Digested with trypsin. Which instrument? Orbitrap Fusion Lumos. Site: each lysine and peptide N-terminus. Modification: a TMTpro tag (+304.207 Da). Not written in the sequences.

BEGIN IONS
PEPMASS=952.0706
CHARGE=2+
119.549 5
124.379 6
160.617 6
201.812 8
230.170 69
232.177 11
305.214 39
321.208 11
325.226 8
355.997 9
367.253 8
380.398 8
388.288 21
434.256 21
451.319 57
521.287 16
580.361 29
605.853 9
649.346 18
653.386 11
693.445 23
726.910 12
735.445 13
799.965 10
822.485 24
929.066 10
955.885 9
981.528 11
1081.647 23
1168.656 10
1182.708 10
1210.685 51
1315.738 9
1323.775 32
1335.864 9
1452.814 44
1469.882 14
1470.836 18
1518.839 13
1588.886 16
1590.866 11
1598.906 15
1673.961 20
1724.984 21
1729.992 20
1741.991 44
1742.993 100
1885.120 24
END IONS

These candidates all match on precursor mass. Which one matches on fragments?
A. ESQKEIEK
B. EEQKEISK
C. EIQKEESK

A
For the b and y ions, the match counts are 15 for A, 6 for B and 6 for C.

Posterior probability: 99%
Fragment assignments:
451.32: y1
580.36: y2
693.45: y3
822.49: y4
1469.88: y7
735.45: y7^2
434.26: b1
521.29: b2
649.35: b3
1081.65: b4
1210.69: b5
605.85: b5^2
1323.78: b6
1452.81: b7
726.91: b7^2
653.39: b6-H2O^2
305.21: tag ion